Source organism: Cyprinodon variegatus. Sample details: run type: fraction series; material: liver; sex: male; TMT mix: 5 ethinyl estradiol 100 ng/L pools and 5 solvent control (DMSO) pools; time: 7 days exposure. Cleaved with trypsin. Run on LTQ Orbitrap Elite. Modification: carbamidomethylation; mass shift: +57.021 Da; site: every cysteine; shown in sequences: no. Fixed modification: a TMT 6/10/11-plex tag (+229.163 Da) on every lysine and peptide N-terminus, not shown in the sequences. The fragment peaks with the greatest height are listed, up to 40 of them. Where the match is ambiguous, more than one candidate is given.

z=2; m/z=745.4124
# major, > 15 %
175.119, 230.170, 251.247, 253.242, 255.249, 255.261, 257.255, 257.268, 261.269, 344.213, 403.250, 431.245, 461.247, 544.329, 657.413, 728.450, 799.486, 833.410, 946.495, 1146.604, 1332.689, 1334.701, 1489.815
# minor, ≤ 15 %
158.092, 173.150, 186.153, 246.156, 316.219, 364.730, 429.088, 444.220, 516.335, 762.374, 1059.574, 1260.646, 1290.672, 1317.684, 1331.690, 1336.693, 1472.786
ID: NSLLAATENTAR
Match confidence: 99%
Runners-up: none
Elemental formula: C59[13C]4H109N18[15N]O22 | Theoretical neutral mass: 1488.8099 Da | Species: Cyprinodon variegatus | Measured neutral mass: 1488.810 Da | Order not fixed by the main ion series: T7-E8, N9-T10
Labelled peaks: 175.12: y1, 246.16: y2, 461.25: y4, 762.37: y7, 833.41: y8, 946.50: y9, 1059.57: y10, 1146.60: y11, 344.21: b1, 431.25: b2, 544.33: b3, 657.41: b4, 728.45: b5, 799.49: b6, 158.09: y1-NH3, 444.22: y4-NH3, 316.22: a1, 403.25: a2, 516.34: a3, 1489.82: prec, 230.17: tag ion